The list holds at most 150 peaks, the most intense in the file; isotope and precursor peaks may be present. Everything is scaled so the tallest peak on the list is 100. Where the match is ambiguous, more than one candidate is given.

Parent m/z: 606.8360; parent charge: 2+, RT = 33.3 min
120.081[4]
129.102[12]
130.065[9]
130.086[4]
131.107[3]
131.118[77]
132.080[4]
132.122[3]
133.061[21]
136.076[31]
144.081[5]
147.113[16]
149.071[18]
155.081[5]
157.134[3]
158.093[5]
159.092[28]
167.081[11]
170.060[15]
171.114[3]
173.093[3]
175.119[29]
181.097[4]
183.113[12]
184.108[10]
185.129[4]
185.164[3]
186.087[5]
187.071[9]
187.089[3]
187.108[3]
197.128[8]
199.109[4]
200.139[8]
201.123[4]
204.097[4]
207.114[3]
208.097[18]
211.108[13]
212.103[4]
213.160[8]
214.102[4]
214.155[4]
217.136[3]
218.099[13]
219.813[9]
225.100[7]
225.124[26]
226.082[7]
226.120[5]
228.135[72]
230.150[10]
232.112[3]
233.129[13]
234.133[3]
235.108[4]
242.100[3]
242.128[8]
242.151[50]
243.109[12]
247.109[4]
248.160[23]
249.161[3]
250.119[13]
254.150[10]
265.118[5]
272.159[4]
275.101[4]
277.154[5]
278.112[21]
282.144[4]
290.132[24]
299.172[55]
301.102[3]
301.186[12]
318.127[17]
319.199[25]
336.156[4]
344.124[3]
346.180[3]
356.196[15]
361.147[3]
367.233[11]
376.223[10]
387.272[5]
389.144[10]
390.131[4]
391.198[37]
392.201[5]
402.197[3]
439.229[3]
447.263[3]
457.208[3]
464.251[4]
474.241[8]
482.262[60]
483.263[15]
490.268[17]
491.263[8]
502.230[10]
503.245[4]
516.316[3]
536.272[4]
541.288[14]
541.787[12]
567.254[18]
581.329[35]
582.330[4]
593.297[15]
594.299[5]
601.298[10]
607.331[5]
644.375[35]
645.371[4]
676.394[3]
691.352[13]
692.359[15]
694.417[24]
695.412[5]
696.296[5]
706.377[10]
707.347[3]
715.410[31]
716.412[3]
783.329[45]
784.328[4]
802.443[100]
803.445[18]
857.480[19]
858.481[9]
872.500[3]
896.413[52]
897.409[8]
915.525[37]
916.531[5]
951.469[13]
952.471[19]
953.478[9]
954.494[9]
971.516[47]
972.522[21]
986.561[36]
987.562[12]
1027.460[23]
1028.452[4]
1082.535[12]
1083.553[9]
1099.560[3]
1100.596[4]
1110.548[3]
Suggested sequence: LQNYLVYATK - confident
PTMs: none; Chemical formula: C57H89N13O16; Calculated monoisotopic mass: 1211.6550 Da; Mass error: +2.0 ppm; Bond coverage: 8 of 9; Neutral mass: 1211.657 Da
Assignments:
ion	m/z
y1-18	129.102
y1-17	130.086
immonium Y	136.076
y1	147.113
a2	214.155
b2-17	225.124
y2-18	230.150
b2	242.151
y2	248.160
y2 M+1	249.161
y3-18	301.186
y3	319.199
int(YAT)	336.156
b3	356.196
int(YLV)	376.223
int(NYL)	391.198
int(NYL) M+1	392.201
int(LVYA)	447.263
y4-18	464.251
y4	482.262
y4 M+1	483.263
int(NYLV)	490.268
b4-17	502.230
y9-18^2	541.288
y9-18^2 M+1	541.787
y5	581.329
y5 M+1	582.330
y6	694.417
y7	857.480
y7 M+1	858.481
y8-17	954.494
y8	971.516
y8 M+1	972.522
Looks chimeric with: LNALSAGAEIVR [z=2] - y1 175.119, b2 228.135, b3 299.172, y3 387.272, y4 516.316, y6 644.375, y7 715.410, y8 802.443, y9 915.525, y10 986.561

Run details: The proteins underwent trypsin digestion. Spectra were acquired on Q Exactive.